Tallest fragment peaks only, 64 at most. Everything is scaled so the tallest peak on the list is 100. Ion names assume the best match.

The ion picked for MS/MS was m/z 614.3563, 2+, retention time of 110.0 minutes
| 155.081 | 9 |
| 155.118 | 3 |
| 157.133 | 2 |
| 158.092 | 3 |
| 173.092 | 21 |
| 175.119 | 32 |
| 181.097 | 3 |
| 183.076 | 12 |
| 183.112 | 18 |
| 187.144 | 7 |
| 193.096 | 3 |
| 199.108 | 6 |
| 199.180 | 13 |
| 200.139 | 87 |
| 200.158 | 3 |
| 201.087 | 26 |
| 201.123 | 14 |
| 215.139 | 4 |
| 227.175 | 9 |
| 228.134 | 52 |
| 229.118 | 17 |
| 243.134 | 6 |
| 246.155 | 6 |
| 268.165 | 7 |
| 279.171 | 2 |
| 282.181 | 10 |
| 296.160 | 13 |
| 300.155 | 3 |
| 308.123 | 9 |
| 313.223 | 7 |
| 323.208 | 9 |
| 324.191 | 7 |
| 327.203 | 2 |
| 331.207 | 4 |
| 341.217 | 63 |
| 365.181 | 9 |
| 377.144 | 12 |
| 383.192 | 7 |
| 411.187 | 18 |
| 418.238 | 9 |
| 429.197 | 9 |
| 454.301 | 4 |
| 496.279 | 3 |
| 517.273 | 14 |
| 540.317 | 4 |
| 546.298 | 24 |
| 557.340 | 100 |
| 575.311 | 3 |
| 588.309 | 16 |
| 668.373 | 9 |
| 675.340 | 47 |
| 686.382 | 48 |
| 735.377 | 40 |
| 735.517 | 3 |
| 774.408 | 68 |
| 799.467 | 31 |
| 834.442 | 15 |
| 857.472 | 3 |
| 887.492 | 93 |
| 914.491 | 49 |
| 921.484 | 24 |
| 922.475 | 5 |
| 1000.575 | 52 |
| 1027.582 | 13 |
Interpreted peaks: 175.119 = y1 +R, 331.207 = y3 +GV, 418.238 = y4 +S, 546.298 = y5 +Q, 675.340 = y6 +E, 774.408 = y7 +V, 887.492 = y8 +L, 1000.575 = y9 +L, 228.134 = b2 +NL, 341.217 = b3 +L, 454.301 = b4 +L, 158.092 = y1-NH3, 323.208 = b3-H2O, 324.191 = b3-NH3, 200.139 = a2, 313.223 = a3, 199.180 = int. LL-CO, 201.123 = int. VE-CO, 227.175 = int. LL, 229.118 = int. VE
Candidate: NLLLVEQSGVR
Probability correct: 99%
Could also be: n/a
Modified residues: none; Calculated monoisotopic mass: 1226.6983 Da; Precursor mass error: -0.2 ppm; Intensity explained: 50%; Backbone bonds with an ion: 8 of 10; Taxon: Pseudomonas aeruginosa; Neutral mass: 1226.698 Da; Stretches of unproven order: N1-L2, G9-V10
Probable second peptide in the scan: EALDIEPTLAR, 2+, precursor 614.33. Ions: 201.087 = b2, 246.155 = y2, 429.197 = b4, 557.340 = y5, 686.382 = y6, 799.467 = y7, 914.491 = y8, 1027.582 = y9

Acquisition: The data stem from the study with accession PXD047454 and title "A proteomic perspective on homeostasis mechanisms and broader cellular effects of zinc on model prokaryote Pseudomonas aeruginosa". This sample is of Pseudomonas aeruginosa PAO1 origin. Protease for the digest: trypsin. Instrument of acquisition: Q Exactive.